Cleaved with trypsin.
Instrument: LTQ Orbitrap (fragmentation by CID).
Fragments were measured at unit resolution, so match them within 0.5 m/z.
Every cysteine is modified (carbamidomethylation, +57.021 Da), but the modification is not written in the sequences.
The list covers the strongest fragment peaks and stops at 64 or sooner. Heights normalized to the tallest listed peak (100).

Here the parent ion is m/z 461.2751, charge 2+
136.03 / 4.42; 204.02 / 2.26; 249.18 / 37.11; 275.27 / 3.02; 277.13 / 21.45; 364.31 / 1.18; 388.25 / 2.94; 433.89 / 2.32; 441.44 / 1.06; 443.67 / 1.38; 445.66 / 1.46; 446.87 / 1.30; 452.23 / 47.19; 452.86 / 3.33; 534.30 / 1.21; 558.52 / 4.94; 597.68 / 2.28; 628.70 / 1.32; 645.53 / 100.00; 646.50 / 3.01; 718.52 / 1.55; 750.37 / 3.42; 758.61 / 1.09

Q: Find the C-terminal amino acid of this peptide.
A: K = lysine.

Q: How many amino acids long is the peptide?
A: Residues: 9.

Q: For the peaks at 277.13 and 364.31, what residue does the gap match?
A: The peaks are 87.18 apart, matching serine (S) with residue mass 87.03.

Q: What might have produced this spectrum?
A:
1. YISGIIAGK (almost certain, 99%)

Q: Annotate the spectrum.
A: 204.02 y2 | 275.27 y3 | 388.25 y4 | 558.52 y6 | 645.53 y7 | 277.13 b2 | 364.31 b3 | 718.52 b7 | 249.18 a2 | 452.23 p-18^2+ | 646.50 y7 13C

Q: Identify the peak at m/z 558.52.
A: The peak at m/z 558.52 is the ion y6, which here means the last 6 residues (GIIAGK), charge 1+.

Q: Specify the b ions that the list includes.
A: b2, b3 and b7.

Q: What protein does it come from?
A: BMP family ABC transporter substrate-binding protein (GFL91_05730, A0A8I2KH31, Rhizobium leguminosarum), residues 138 to 146 (other genes whose proteins hold it: 1).